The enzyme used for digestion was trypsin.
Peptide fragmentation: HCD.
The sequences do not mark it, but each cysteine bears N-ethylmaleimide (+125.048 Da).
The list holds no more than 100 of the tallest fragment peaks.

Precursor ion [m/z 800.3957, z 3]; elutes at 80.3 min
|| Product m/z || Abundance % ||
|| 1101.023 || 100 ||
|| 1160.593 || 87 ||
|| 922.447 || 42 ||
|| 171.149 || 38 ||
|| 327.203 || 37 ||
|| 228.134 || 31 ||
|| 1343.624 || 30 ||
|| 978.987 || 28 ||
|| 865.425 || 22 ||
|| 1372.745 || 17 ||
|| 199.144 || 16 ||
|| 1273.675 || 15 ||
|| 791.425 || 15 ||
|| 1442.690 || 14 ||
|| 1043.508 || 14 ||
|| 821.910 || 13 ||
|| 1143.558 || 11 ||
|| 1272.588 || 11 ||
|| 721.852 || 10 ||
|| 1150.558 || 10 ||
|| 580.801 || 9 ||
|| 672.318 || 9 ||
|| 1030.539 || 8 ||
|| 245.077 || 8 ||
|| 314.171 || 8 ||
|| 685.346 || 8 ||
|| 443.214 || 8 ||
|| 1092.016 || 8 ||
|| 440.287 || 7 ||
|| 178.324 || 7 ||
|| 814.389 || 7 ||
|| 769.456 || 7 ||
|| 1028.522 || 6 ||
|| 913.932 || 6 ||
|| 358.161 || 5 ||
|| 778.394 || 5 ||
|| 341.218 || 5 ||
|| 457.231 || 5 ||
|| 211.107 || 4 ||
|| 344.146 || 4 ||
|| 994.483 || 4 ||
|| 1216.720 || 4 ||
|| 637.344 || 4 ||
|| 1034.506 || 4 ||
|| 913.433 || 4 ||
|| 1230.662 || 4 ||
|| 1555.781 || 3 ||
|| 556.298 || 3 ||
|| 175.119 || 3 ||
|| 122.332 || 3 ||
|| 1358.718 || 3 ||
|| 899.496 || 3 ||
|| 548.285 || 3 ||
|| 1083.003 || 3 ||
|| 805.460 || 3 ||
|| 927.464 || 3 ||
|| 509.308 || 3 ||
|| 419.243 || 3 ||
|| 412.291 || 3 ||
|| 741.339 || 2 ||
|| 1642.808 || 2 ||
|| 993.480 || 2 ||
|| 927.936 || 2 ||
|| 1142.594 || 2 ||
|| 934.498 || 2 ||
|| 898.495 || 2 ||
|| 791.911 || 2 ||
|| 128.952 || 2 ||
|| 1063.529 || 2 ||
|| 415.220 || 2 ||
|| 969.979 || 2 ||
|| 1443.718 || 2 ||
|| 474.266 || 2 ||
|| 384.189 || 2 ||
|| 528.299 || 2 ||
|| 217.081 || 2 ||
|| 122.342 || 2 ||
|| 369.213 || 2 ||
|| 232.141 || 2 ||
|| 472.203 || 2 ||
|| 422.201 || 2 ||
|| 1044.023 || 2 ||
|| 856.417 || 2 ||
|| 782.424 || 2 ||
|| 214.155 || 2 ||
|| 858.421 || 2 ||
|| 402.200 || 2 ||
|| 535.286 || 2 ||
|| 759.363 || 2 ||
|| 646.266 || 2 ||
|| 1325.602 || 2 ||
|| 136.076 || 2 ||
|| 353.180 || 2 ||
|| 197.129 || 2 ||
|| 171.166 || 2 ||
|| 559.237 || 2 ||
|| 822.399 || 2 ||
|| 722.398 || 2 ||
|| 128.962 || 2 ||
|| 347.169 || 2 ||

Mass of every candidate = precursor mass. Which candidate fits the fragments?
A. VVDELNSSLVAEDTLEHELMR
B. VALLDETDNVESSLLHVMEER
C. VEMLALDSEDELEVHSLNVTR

The answer is VVDELNSSLVAEDTLEHELMR, option A. In terms of matched b and y ions, the counts are 26 for A, 3 for B and 3 for C.

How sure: very strong
Fragment matches: 171.149 = a2 | 175.119 = y1 | 199.144 = b2 | 217.081 = internal DT | 228.134 = internal LN | 245.077 = internal DE | 314.171 = b3 | 344.146 = internal VDE | 358.161 = internal DEL | 402.200 = internal LNSS | 415.220 = a4 | 419.243 = y3 | 443.214 = b4 | 457.231 = internal VDEL | 472.203 = internal DELN | 528.299 = a5 | 548.285 = y4 | 556.298 = b5 | 672.318 = y11 2+ | 685.346 = y5 | 721.852 = y12 2+ | 778.394 = y13 2+ | 814.389 = y6 | 821.910 = y14 2+ | 856.417 = y15-H2O 2+ | 865.425 = y15 2+ | 913.433 = y16-H2O 2+ | 913.932 = y16-NH3 2+ | 922.447 = y16 2+ | 927.464 = y7 | 969.979 = y17-H2O 2+ | 978.987 = y17 2+ | 1028.522 = y8 | 1034.506 = y18-H2O 2+ | 1043.508 = y18 2+ | 1092.016 = y19-H2O 2+ | 1101.023 = y19 2+ | 1150.558 = y20 2+ | 1272.588 = y10 | 1343.624 = y11 | 1442.690 = y12 | 1555.781 = y13 | 1642.808 = y14